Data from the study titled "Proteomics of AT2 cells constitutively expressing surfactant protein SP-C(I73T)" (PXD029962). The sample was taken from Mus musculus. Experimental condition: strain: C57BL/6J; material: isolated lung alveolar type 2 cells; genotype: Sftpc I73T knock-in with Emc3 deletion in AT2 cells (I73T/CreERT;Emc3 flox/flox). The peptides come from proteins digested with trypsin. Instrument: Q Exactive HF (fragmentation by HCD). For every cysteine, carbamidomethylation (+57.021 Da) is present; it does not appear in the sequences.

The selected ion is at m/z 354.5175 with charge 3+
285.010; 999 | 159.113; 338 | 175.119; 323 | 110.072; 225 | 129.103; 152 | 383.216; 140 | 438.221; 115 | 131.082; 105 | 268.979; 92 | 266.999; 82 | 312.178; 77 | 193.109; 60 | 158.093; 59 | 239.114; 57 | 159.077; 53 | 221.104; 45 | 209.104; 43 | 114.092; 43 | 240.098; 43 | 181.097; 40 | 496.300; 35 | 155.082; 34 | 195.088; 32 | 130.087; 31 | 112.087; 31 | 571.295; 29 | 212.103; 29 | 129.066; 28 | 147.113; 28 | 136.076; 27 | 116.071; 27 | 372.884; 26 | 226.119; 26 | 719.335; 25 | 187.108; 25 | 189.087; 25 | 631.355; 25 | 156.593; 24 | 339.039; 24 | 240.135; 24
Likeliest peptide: SVSAEQERR
Estimated confidence: 90%
Mods: none | Explained intensity: 25% | Bond coverage: 2 of 8 | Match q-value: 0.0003 | Organism: Mus musculus | Measured neutral mass: 1060.531 Da | Stretches of unproven order: S1-V2, S3-R8
Annotation: 112.087 is imm R-NH3, 158.093 is y1-NH3+, 159.113 is a2+, 175.119 is y1+, 187.108 is b2+, 438.221 is y7++, 571.295 is y4-NH3+